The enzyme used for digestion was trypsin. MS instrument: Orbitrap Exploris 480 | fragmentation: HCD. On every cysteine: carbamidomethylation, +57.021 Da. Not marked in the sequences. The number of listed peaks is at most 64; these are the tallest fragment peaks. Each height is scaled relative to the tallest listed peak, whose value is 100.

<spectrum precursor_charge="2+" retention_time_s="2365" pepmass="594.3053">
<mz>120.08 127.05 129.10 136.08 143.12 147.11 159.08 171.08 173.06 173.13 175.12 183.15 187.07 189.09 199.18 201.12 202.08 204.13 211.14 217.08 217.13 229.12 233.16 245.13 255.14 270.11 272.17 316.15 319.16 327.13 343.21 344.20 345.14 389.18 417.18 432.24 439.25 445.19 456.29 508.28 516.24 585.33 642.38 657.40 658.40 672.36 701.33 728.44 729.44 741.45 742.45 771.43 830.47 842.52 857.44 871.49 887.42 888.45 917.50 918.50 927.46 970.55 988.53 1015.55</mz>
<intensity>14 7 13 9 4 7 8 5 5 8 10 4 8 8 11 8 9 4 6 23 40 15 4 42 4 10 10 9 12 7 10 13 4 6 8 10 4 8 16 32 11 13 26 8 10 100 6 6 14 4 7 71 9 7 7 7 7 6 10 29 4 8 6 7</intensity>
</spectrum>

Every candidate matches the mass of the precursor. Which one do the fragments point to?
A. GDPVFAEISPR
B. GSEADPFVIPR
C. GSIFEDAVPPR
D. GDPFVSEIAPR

D fits best. Count of matched b and y ions: 9 for A, 4 for B, 2 for C and 14 for D.

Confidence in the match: 99%
Fragment assignments:
y1 175.12
y2 272.17
y3 343.21
y4 456.29
y5 585.33
y6 672.36
y7 771.43
y8 918.50
y9 1015.55
y9++ 508.28
b2 173.06
b3 270.11
b4 417.18
b5 516.24
y2-NH3 255.14
a4 389.18
internal SE-CO 189.09
internal SE 217.08
internal PF-CO 217.13
internal PF 245.13
internal VSE 316.15
internal PFV 344.20
immonium F 120.08